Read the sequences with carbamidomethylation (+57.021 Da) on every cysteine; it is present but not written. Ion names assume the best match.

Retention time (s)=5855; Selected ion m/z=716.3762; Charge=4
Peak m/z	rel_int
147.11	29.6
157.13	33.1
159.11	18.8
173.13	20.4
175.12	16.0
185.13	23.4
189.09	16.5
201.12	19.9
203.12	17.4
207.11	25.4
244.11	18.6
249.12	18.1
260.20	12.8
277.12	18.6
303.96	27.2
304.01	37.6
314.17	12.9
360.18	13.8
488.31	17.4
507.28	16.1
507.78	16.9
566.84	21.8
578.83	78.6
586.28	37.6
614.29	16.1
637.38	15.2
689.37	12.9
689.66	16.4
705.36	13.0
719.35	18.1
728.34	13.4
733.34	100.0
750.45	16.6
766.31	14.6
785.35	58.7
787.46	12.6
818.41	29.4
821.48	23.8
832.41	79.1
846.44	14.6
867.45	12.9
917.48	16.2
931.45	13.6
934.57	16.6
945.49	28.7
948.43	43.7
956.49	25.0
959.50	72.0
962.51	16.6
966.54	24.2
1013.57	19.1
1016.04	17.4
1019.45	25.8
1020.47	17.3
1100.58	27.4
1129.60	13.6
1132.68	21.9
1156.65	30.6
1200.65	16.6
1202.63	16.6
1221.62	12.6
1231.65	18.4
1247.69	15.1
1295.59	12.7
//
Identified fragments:
  147.11 y1
  314.17 internal EAL
  488.31 y4
  507.28 y9²⁺
  507.78 y9²⁺ isotope
  586.28 b4
  719.35 internal PENQHL
  733.34 b5
  787.46 y7
  832.41 b6
  846.44 y15²⁺
  945.49 b7
  959.50 y17²⁺
  1013.57 y9
  1016.04 y18²⁺
  1100.58 y10
Candidate: RWENFVLPENQHLVSPEALDLLDK - 90%
Mods: none | Formula: C130H200N34O39 | Mass error: +1.6 ppm | Share of listed intensity explained: 33% | Bond coverage: 10 of 23 | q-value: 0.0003 | Protein match: non-specific serine/threonine protein kinase (csnk2a2a, Q90457) | Protein positions: 280-303 | Species: Danio rerio
Likely co-fragmented peptide: TSPIFHAVLYAYGNEFYR [z=3] - y1 175.12, b2 189.09, y4 614.29, y5 728.34, y7 948.43, b9 966.54, b10 1129.60

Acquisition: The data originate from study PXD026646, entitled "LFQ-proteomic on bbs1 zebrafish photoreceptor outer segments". The origin of the sample is Danio rerio. Sample details: material: photoreceptor outer segments (retina); genotype: bbs1 knockout; time: adult, 5 months; extract: sucrose gradient enriched outer segments. The proteins had been digested by trypsin. Tandem mass spectra were obtained on Q Exactive HF by means of HCD fragmentation.